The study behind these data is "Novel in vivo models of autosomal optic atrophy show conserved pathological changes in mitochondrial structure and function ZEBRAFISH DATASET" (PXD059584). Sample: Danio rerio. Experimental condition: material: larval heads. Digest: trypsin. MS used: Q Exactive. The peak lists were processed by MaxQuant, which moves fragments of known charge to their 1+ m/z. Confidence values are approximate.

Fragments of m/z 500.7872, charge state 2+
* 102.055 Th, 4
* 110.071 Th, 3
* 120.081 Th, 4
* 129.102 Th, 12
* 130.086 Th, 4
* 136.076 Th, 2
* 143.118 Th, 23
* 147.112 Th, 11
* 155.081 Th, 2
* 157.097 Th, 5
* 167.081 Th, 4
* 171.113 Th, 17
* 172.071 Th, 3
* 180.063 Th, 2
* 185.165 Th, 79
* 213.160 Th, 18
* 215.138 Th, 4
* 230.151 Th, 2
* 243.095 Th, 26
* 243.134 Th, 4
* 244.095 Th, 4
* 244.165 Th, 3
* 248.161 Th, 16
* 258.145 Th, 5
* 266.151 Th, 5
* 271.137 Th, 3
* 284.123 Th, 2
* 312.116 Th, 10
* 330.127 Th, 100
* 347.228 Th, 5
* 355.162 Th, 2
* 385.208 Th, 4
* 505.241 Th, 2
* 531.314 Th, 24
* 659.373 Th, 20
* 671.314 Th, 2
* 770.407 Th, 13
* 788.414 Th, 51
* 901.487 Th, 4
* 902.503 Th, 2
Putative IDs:
1. VIEGAPSVTK (0.99)
Modifications: none
Bond coverage: 7 of 9
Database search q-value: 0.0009
Organism: Danio rerio
Observed mass: 999.560 Da
Order taken from the database: G4-A5, P6-S7
Labelled peaks: 102.055 (E immonium), 129.102 (y1-18), 130.086 (y1-17), 147.112 (y1), 185.165 (a2), 213.160 (b2), 215.138 (IE-28 internal), 230.151 (y2-18), 243.134 (IE internal), 248.161 (y2), 347.228 (y3), 355.162 (EGAP internal), 385.208 (PSVT internal), 531.314 (y5), 659.373 (y7), 770.407 (y8-18), 788.414 (y8), 901.487 (y9)